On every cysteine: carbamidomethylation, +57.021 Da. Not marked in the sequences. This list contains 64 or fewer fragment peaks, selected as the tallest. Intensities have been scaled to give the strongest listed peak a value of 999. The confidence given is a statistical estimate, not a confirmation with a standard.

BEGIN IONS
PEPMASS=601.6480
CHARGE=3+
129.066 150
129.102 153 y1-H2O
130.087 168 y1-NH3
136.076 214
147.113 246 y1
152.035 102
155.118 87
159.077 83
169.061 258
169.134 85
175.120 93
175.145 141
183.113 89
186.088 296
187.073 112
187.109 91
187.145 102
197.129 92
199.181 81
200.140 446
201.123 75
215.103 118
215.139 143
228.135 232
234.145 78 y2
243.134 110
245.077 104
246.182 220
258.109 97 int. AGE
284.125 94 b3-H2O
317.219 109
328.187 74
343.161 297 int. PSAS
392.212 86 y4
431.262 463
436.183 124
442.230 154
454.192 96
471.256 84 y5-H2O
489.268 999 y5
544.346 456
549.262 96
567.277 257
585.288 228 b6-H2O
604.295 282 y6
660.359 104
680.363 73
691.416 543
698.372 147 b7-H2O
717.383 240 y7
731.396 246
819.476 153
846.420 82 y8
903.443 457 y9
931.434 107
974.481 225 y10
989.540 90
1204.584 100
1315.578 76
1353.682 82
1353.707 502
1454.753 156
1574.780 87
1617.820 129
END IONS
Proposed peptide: EATSTLILAGEIDPSASK [confident, 99%]
Modified residues: none
Chemical formula: C77H131N19O30
Theoretical neutral mass: 1801.9309 Da
Intensity explained: 34%
Protein: SGT1 protein (SMACR_03192, A0A8S9A196)
Taxon: Sordaria macrospora
Precursor neutral mass: 1801.922 Da
Order not shown by the fragments: E1-L8, S15-A16

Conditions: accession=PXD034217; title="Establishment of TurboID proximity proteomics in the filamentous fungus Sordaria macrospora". Organism(s): Sordaria macrospora. Sample details: material: mycelium; medium: Sordaria Westergaard's medium with 50 nM biotin and 40 mg/L arginine; time: 4 days growth; treatment: biotin boost 10 µM, 30 min; extract: biotin affinity purification (Strep-Tactin). Digestion enzyme: trypsin. Instrument used: Q Exactive HF. Processing: isotope clusters collapsed and converted to charge 1; other peaks left as measured.